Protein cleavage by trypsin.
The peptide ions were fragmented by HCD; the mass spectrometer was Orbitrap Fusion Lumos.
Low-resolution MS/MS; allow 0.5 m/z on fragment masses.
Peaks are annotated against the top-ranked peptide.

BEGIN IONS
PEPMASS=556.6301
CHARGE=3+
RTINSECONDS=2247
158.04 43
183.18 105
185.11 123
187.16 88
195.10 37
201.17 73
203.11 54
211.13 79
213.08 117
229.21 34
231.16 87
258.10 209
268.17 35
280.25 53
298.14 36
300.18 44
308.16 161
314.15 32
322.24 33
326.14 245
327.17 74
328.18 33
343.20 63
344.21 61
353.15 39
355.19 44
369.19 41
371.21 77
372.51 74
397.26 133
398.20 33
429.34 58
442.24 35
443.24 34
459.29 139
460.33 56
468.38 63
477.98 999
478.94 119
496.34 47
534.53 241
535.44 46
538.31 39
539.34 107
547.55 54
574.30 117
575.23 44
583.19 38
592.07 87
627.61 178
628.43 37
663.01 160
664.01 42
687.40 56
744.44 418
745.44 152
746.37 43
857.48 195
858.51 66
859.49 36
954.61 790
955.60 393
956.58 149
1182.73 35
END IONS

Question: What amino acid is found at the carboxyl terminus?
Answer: Arginine (R)

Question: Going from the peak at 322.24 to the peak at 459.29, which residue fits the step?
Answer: The gap equals 137.05 and corresponds to histidine (H), which has a residue mass of 137.06.

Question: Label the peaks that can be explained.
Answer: 203.11 -> a2, 213.08 -> b2-H2O, 231.16 -> b2, 322.24 -> y2, 326.14 -> b3-H2O, 397.26 -> b4-H2O or b8-H2O^2, 429.34 -> y7^2, 459.29 -> y3, 460.33 -> y3 M+1, 468.38 -> b5-H2O, 477.98 -> y8^2, 534.53 -> y9^2, 574.30 -> y4, 575.23 -> y4 M+1, 592.07 -> y10^2, 627.61 -> y11^2, 663.01 -> y12^2, 687.40 -> y5, 744.44 -> y6, 745.44 -> y6 M+1, 857.48 -> y7, 858.51 -> y7 M+1, 954.61 -> y8, 955.60 -> y8 M+1, 1182.73 -> y10

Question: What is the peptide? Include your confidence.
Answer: ETLAADLPLGIDHFR [secure, 99%]

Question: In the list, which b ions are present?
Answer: b2.

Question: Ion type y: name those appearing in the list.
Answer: y2, y3, y4, y5, y6, y7, y8, y9, y10, y11 and y12.

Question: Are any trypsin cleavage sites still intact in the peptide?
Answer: Missed cleavages: none.

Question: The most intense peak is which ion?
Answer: m/z 477.98 is identified as y8^2, representing the last 8 residues (PLGIDHFR), charge 2+.